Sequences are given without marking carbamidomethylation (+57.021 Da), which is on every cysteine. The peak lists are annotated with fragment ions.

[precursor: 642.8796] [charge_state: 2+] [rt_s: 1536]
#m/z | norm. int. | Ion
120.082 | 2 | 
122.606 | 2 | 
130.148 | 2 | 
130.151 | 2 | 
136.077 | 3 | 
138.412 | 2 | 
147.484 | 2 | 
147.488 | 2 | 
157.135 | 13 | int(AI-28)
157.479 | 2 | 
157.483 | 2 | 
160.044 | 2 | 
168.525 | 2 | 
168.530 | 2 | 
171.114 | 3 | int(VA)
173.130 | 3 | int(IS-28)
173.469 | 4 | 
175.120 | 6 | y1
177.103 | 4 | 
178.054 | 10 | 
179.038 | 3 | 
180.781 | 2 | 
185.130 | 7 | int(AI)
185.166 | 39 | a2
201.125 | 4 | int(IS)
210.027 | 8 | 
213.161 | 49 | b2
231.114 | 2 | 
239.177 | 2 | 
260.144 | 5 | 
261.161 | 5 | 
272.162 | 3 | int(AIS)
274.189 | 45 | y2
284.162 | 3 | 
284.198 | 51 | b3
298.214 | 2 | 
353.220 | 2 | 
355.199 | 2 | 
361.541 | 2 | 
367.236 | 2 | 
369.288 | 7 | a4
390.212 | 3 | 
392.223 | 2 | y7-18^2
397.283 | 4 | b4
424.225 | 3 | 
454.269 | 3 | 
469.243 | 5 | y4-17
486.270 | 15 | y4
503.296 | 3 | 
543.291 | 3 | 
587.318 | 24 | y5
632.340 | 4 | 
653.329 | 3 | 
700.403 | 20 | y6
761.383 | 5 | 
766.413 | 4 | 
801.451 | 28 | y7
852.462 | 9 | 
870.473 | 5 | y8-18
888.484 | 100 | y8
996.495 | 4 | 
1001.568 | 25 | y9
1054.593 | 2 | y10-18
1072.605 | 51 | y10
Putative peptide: LVAISTLTPDVR, almost certain, 99%
Monoisotopic mass: 1283.7449 Da; Matched intensity: 80%; Backbone bonds with an ion: 9 of 11; Protein: Large ribosomal subunit protein uL18 (rplR, Q1Q160); Location: 53-64; Measured neutral mass: 1283.745 Da; Cleavage: one end was not made by the enzyme; Residues the ladder does not order: L1-V2, P9-D10

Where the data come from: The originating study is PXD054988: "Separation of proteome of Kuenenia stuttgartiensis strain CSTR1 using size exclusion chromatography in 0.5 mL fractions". Source organism: Candidatus Kuenenia stuttgartensis. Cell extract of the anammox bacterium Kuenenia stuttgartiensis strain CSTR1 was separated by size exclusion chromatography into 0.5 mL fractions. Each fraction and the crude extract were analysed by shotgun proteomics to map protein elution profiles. Experimental condition: run type: fraction series; strain: CSTR1; material: cell extract; extract: size exclusion fraction F4 (0.5 mL); fraction: F4. Digestion protease: trypsin. The peptide ions were fragmented by HCD; the mass spectrometer was Orbitrap Fusion.